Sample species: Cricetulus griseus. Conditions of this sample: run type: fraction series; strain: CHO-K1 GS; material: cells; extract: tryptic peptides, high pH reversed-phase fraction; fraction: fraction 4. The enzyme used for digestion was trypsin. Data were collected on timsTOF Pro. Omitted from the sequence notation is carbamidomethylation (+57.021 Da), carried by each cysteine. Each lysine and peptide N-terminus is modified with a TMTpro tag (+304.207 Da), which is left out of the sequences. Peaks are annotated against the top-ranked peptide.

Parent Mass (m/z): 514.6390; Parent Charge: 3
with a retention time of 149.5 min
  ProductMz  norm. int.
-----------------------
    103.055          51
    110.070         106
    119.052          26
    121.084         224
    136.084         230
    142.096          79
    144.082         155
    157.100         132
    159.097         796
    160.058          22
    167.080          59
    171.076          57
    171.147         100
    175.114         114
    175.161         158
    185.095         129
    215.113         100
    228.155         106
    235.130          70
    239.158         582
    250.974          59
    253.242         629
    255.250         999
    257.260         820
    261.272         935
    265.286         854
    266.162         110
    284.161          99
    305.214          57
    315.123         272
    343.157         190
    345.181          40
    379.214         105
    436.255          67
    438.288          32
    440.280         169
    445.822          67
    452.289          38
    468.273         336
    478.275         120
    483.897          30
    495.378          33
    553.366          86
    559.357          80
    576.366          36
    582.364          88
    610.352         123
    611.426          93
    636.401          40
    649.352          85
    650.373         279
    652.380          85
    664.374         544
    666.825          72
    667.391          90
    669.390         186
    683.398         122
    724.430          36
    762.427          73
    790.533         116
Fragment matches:
664.374,y6
468.273,b1
650.373,b3-H2O
440.280,a1
478.275,y4
379.214,y3
215.113,y2-NH3
553.366,a2
305.214,intact tag
Assignment: YLSLPSVVFGR
Certainty: high, 90%
PTMs: only the fixed ones
Chemical formula: C67[13C]7H117N15[15N]2O18
Calculated monoisotopic mass: 1540.8938 Da
Error: +0.9 ppm
Share of listed intensity explained: 15%
Cleavages seen: 4 of 10
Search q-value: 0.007
Species: Cricetulus griseus
Measured neutral mass: 1540.895 Da